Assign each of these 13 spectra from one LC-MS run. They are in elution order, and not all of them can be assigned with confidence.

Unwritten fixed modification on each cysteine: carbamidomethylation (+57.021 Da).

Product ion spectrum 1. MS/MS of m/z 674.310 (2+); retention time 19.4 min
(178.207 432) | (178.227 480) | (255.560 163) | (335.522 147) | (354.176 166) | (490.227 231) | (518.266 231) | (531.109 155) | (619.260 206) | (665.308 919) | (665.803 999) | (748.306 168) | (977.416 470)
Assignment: QK(+114.04)TQEEGEER
Confidence: 90%
Close rivals: none
Monoisotopic mass: 1346.6062 Da | From protein: Diablo IAP-binding mitochondrial protein (DIABLO, Q9NR28)
Ion assignments: 665.803 -> precursor-NH3++, 665.308 -> precursor-H2O++, 977.416 -> y8, 490.227 -> y4, 619.260 -> y5, 748.306 -> y6, 354.176 -> b2-NH3

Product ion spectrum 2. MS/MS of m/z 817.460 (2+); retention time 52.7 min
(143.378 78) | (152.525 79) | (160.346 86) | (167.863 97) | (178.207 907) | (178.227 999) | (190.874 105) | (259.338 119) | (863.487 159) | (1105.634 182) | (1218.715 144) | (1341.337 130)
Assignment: VSTQLK(+114.04)TNLTSVTK
Confidence: 60%
Close rivals: another sequence or form [40%]
Ion assignments: 1105.634 -> y9, 863.487 -> y8, 1218.715 -> y10

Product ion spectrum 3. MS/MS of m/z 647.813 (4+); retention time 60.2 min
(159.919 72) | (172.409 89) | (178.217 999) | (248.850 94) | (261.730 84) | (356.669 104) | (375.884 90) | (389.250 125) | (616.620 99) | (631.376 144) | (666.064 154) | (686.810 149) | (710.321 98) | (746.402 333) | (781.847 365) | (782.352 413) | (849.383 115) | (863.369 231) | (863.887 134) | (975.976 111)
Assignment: ENGVTHPIDYHTTDYVDEIK(+114.04)K
Confidence: 55%
Close rivals: another sequence or form [45%]
Ion assignments: 782.352 -> b14-NH3++, 781.847 -> b14-H2O++, 746.402 -> y5, 863.369 -> b15-H2O++, 631.376 -> y4, 863.887 -> b15-NH3++, 389.250 -> y2, 975.976 -> y15++

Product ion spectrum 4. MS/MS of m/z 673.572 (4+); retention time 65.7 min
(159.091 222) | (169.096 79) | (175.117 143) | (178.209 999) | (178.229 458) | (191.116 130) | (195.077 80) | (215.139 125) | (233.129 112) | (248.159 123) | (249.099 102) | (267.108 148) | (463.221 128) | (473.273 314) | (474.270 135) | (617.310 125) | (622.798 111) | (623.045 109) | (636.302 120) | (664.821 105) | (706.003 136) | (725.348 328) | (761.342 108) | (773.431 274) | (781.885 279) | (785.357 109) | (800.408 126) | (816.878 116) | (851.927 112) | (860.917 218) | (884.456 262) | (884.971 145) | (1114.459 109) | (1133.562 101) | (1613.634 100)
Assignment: EHFEK(+114.04)WGTLTDCVVMRDPQTK
Confidence: 90%
Close rivals: none
Monoisotopic mass: 2690.2581 Da | From protein: Heterogeneous nuclear ribonucleoprotein A3 (HNRNPA3, P51991)
Ion assignments: 725.348 -> y12++, 473.273 -> y4, 781.885 -> y13++, 159.091 -> Imm-W, 860.917 -> y15++, 267.108 -> b2, 617.310 -> y10++, 248.159 -> y2, 636.302 -> y16+++, 851.927 -> y15-H2O++, 785.357 -> b5, 249.099 -> b2-H2O

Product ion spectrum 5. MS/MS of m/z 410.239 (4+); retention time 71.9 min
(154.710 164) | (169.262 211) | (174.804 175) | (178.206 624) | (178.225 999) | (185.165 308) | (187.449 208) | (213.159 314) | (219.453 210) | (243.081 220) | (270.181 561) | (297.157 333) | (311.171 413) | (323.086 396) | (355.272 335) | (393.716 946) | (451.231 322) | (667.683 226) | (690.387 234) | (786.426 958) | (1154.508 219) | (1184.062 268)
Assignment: VLGLLGALDPYK(+114.04)HK
Confidence: 80%
Close rivals: VLGLLGALDPYKHK(+114.04) [10%]
From protein: Serine/threonine-protein kinase mTOR (MTOR, P42345)
Ion assignments (top candidate): 786.426 -> y5, 393.716 -> y5++, 270.181 -> b3, 451.231 -> y6++, 213.159 -> b2, 185.165 -> a2

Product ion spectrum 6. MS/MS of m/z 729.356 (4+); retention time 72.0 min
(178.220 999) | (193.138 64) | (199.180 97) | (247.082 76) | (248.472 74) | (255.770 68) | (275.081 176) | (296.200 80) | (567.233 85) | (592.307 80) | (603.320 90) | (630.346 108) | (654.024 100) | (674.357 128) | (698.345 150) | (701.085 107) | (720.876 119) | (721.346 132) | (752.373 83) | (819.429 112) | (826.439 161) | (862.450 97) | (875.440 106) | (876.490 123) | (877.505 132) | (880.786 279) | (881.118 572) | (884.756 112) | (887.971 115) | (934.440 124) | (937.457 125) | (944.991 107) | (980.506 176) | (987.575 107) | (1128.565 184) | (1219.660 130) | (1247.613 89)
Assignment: NCGQTVHDEVANK(+114.04)QTMEELKDLLK
Confidence: 90%
Close rivals: none
Monoisotopic mass: 2913.3961 Da | From protein: Hepatocyte growth factor-regulated tyrosine kinase substrate (HGS, O14964)
Ion assignments: 881.118 -> y22+++ M+1, 880.786 -> y22+++, 275.081 -> b2, 1219.660 -> y10, 674.357 -> y11++, 887.971 -> y14++, 987.575 -> y8, 752.373 -> y18+++, 592.307 -> y14+++, 247.082 -> a2

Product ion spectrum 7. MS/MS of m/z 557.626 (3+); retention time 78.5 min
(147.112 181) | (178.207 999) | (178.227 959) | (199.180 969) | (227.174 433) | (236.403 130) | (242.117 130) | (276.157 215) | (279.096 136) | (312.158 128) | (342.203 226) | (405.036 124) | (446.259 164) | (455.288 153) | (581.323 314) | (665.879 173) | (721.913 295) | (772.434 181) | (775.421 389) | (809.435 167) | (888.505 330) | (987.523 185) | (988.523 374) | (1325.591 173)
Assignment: YDEIVK(+114.04)EVSAYIK
Confidence: 90%
Close rivals: none
Monoisotopic mass: 1669.8563 Da | From protein: Elongation factor 1-alpha 2 (EEF1A2, Q05639)
Ion assignments: 581.323 -> y5, 147.112 -> y1, 809.435 -> y7, 279.096 -> b2

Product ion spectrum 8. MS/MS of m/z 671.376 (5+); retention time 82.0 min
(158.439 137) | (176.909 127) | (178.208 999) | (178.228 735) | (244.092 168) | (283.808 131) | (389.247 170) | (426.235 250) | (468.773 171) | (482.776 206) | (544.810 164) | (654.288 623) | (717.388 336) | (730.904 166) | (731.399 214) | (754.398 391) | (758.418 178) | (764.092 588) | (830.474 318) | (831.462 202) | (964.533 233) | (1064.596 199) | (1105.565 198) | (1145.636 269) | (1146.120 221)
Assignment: VRLPCQPLVPGPELRPSAAELK(+114.04)LEALTQR
Confidence: 60%
Close rivals: another sequence or form [40%]
Ion assignments: 764.092 -> y20+++, 754.398 -> b6, 717.388 -> y6, 830.474 -> y7, 1145.636 -> y20++, 426.235 -> b7++, 964.533 -> b8, 482.776 -> b8++

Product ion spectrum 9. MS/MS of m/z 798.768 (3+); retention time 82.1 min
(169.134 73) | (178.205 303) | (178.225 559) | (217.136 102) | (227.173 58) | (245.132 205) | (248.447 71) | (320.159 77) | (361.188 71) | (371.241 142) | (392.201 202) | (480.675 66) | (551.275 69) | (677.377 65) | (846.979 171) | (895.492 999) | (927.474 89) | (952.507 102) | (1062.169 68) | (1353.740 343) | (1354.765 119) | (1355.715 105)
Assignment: LMFVNPPELPEQTTK(+114.04)ALPVR
Confidence: 90%
Close rivals: none
Monoisotopic mass: 2393.2777 Da | From protein: Kinase D-interacting substrate of 220 kDa (KIDINS220, Q9ULH0)
Ion assignments: 895.492 -> y15++, 1353.740 -> y11, 245.132 -> b2, 392.201 -> b3, 846.979 -> y14++, 371.241 -> y3, 952.507 -> y16++, 217.136 -> a2, 361.188 -> int. FVN, 677.377 -> y11++

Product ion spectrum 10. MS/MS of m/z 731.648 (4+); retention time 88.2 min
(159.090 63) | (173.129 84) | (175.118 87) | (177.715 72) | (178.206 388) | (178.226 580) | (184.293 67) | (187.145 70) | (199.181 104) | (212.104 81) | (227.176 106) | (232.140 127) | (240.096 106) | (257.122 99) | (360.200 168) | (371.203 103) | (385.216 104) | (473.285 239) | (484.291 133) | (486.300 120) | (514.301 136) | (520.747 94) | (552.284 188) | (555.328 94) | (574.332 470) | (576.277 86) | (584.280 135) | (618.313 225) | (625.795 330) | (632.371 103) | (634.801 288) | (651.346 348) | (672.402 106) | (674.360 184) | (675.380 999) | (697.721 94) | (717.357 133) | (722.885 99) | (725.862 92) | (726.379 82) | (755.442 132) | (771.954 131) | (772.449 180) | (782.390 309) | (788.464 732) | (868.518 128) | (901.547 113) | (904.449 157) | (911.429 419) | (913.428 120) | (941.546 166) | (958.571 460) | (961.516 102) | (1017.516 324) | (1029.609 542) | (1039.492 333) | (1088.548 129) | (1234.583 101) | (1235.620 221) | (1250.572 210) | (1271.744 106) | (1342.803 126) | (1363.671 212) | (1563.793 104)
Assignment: TAIHEVMEQQTISIAK(+114.04)AGILTTLNAR
Confidence: 99%
Close rivals: none
Monoisotopic mass: 2922.5597 Da | From protein: DNA replication licensing factor MCM7 (MCM7, P33993)
Ion assignments: 675.380 -> y6, 788.464 -> y7, 1029.609 -> y10, 574.332 -> y5, 958.571 -> y9, 911.429 -> b8, 651.346 -> b6, 1039.492 -> b9, 625.795 -> b11-H2O++, 782.390 -> b7, 634.801 -> b11++, 473.285 -> y4, 1363.671 -> b12-H2O, 552.284 -> b5, 772.449 -> y14++ M+1, 360.200 -> y3, 941.546 -> y9-NH3, 514.301 -> int. SIAK(+114.04), 584.280 -> b10++, 484.291 -> int. K(+114.04)AGI, 771.954 -> y14++, 901.547 -> y8, 227.176 -> int. IL, 1271.744 -> y11, 199.181 -> int. IL-CO, 1563.793 -> b14-H2O, 371.203 -> int. K(+114.04)AG, 725.862 -> b13-H2O++, 175.118 -> y1

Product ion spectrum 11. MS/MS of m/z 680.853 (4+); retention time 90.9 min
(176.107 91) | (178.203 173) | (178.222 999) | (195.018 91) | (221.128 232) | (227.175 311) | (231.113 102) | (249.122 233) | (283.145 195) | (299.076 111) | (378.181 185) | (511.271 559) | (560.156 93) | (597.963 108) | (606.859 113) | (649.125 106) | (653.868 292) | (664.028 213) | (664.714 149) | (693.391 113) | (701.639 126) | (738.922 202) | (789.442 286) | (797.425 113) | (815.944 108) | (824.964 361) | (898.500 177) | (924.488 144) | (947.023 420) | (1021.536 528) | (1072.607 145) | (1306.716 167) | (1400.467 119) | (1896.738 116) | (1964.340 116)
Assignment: FTFYDGPPFATGLPHYGHILAGTIK
Confidence: 90%
Close rivals: none
Monoisotopic mass: 2719.3799 Da | From protein: Isoleucine--tRNA ligase, cytoplasmic (IARS1, P41252)
Ion assignments: 947.023 -> y18++, 824.964 -> y16++, 227.175 -> int. IL, 653.868 -> y12++, 789.442 -> y15++, 249.122 -> b2, 221.128 -> a2, 664.028 -> y19+++, 738.922 -> y14++, 378.181 -> b3-H2O, 898.500 -> y17++, 1306.716 -> y12, 1072.607 -> y10, 815.944 -> y16-H2O++, 231.113 -> b2-H2O

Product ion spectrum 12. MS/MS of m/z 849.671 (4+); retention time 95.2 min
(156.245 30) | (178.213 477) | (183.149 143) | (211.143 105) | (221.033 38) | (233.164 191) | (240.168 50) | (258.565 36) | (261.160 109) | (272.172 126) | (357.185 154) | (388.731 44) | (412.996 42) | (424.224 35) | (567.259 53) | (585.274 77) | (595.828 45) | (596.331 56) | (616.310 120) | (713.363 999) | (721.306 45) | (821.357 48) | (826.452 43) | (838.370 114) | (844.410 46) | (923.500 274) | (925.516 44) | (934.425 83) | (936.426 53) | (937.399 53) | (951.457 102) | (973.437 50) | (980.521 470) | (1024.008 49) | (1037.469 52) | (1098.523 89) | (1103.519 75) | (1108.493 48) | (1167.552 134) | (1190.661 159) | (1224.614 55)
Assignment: FIYGNQDLFATSQSK(+114.04)EFDPLGPLPPGWEK
Confidence: 90%
Close rivals: none
Monoisotopic mass: 3394.6510 Da | From protein: E3 ubiquitin-protein ligase Itchy homolog (ITCH, Q96J02)
Ion assignments: 713.363 -> y6, 980.521 -> y9, 923.500 -> y8, 233.164 -> a2, 1190.661 -> y11, 357.185 -> y6++, 183.149 -> int. PL-CO, 616.310 -> y5, 838.370 -> b7, 261.160 -> b2, 211.143 -> int. PL, 951.457 -> b8, 1098.523 -> b9, 934.425 -> b8-NH3, 1103.519 -> b18++, 596.331 -> y11++ M+1, 567.259 -> int. PPGWE, 595.828 -> y11++, 826.452 -> y7, 424.224 -> b3

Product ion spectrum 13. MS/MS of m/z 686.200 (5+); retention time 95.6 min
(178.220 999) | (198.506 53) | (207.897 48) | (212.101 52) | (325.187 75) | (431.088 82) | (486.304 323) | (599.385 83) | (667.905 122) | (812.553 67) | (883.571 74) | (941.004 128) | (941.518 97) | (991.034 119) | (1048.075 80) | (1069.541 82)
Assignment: NDEELNKLLGKVTIAQGGVLPNIQAVLLPK(+114.04)K
Confidence: 50%
Close rivals: NDEELNKLLGKVTIAQGGVLPNIQAVLLPKK(+114.04) [5%]; another sequence or form [45%]
Ion assignments (top candidate): 486.304 -> y3, 941.004 -> b18++, 667.905 -> y11++, 599.385 -> y4, 1069.541 -> b9, 325.187 -> int. LPN

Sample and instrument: This sample is of Homo sapiens origin. The sample: strain: HEK293T; material: cells; genotype: mysterin RZ finger mutant (H4509A) overexpression; extract: K-ε-GG ubiquitin remnant peptide enrichment. The proteins underwent trypsin digestion. Setup: Orbitrap Fusion Lumos, HCD.